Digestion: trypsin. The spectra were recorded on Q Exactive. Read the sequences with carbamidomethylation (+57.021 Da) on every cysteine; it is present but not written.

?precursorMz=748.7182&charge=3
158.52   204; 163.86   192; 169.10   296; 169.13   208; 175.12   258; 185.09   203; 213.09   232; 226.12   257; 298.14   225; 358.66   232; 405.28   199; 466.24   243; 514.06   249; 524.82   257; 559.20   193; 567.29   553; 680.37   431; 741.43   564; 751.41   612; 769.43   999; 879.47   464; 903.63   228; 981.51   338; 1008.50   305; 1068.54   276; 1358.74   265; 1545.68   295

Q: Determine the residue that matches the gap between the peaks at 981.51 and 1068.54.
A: The observed gap, 87.03, agrees with the residue mass of serine (S), 87.03.

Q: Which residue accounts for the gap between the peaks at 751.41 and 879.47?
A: The gap comes to 128.06. The residue that fits is glutamine (Q), residue mass 128.06.

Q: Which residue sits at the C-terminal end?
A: Arginine, symbol R.

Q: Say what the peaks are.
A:
175.12 y1 +R
466.24 y3 +YQ
567.29 y4 +T
680.37 y5 +L
751.41 y6 +A
879.47 y7 +Q
1008.50 y8 +E
769.43 b7
981.51 b9 +PD
1068.54 b10 +S
741.43 a7
169.10 internal-PA
185.09 internal-SP
213.09 internal-PD
298.14 internal-PAE

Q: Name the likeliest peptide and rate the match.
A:
#1 SQGNRLIPDSPAEQALTYQR (99%)

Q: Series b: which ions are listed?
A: b7, b9 and b10.

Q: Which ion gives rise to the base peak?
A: m/z 769.43: b7, the first 7 residues (SQGNRLI), charge 1+.

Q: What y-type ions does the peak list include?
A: y1, y3, y4, y5, y6, y7 and y8.

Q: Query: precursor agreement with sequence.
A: The calculated value is m/z 748.7171, and the resulting error is +1.5 ppm.